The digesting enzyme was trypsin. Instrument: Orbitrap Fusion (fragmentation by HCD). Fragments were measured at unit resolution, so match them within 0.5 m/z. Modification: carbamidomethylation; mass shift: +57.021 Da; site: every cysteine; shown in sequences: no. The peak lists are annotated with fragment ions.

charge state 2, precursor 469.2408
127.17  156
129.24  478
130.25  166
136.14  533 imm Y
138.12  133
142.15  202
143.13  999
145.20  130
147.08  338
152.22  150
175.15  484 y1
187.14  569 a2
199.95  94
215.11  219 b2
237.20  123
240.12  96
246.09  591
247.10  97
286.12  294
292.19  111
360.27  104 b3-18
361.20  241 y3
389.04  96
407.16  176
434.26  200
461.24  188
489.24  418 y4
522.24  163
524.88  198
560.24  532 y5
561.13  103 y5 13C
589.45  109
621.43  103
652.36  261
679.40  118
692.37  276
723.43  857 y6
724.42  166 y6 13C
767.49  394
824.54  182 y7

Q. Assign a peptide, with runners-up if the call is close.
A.
- LTYAQADR, very high

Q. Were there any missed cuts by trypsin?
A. None present.

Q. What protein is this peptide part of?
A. Putative Long-chain acyl-CoA synthetase (TK0001_6174, A0A2N9AZJ4), residues 45 to 52.

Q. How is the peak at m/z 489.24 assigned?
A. At m/z 489.24: y4, corresponding to the last 4 residues (QADR), charge 1+.

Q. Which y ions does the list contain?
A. y1, y3, y4, y5, y6 and y7.